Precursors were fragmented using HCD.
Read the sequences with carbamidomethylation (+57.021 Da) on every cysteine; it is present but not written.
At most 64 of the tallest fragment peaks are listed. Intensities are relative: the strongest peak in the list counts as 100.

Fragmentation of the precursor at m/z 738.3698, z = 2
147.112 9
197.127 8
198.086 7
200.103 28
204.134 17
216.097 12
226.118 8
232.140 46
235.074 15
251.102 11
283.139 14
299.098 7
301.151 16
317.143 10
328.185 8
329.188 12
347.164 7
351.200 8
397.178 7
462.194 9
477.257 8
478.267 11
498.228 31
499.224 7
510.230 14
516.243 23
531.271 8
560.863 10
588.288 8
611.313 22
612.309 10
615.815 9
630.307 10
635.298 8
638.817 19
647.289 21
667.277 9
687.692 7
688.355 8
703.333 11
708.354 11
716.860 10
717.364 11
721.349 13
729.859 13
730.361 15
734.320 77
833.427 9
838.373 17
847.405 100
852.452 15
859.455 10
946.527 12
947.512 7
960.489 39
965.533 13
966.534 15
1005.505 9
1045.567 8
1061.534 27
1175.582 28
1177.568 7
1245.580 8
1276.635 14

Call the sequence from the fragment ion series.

Taking the precursor at m/z 738.3698 with its charge of 2+, we get a neutral mass of 1474.725 Da.

y ladder (C-terminus first), start = water + proton (19.018):
y2 232.140: +213.122 = possibly G + R, or N + V (order not shown)
y3 347.164: +115.024 = D
y4 510.230: +163.066 = Y
y5 647.289: +137.059 = H
y6 734.320: +87.031 = S
y7 847.405: +113.085 = L/I
y8 960.489: +113.084 = L/I
y9 1061.534: +101.045 = T
y10 1175.582: +114.048 = N
y11 1276.635: +101.053 = T
Remainder from the last y ion to MH+: 199.10 = possibly A + Q (order not shown)

b series, reading in from the N-terminus, initial value a proton (1.007):
b2 200.103: +199.096 = possibly A + Q (order not shown)
b3 301.151: +101.048 = T
b5 516.243: +215.092 = possibly N + T, or Q + S (order not shown)

These singly charged ions give only part of the sequence: [199.096]TNTLLSHYD[213.122]. I and L are not distinguished.

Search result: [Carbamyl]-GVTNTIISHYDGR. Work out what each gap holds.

[Carbamyl]-GV weighs 199.096, for the gap of 199.096.
GR weighs 213.123, for the gap of 213.122.
Peptide mass: 1474.716 Da (calculated).

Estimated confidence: 0.90
Ion assignments: {"232.14": "y2+", "347.16": "y3+", "510.23": "y4+", "647.29": "y5+", "734.32": "y6+", "847.41": "y7+", "960.49": "y8+", "1061.53": "y9+", "531.27": "y9++", "1175.58": "y10+", "588.29": "y10++", "1276.64": "y11+", "638.82": "y11++", "688.36": "y12++", "200.10": "b2+", "301.15": "b3+", "516.24": "b5+", "630.31": "y11-NH3++", "283.14": "b3-H2O+", "397.18": "b4-H2O+", "498.23": "b5-H2O+", "611.31": "b6-H2O+", "729.86": "precursor-NH3++", "198.09": "internal TN-H2O", "216.10": "internal TN", "317.14": "internal TNT", "730.36": "precursor-NH3++ 13C"}